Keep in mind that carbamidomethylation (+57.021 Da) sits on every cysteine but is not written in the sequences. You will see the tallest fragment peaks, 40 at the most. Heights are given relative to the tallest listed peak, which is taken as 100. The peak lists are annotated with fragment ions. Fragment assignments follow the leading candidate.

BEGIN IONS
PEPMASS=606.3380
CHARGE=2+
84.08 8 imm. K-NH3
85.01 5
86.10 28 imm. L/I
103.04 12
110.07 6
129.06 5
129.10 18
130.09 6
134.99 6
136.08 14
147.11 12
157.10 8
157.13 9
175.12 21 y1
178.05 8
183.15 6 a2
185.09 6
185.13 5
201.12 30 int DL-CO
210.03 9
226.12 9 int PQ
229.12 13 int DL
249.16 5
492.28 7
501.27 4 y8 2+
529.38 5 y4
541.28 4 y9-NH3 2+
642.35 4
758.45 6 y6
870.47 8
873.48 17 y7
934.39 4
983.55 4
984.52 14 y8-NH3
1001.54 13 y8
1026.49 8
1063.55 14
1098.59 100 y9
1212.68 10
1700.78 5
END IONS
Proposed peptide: IPQDNDLIKR
Conf.: very high
Elemental formula: C52H90N16O17; Monoisotopic mass: 1210.6670 Da; Mass error: -4.6 ppm; Bond coverage: 6 of 9; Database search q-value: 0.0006; Protein: Exportin-1 (CRM1, P30822); Position in protein: 264-273; Order not shown by the fragments: N5-D6, L7-K9

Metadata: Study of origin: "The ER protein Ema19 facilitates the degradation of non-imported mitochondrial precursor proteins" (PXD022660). Species listed for the study: Chlamydomonas reinhardtii and Saccharomyces cerevisiae. Conditions of this sample: material: cell lysate; medium: full medium with 2% glucose; extract: GFP-Trap co-immunoprecipitation, on-bead tryptic digest. Enzymatic digestion was performed using trypsin. Which instrument? Q Exactive HF. The software merged each recognised isotope cluster into one peak at charge 1.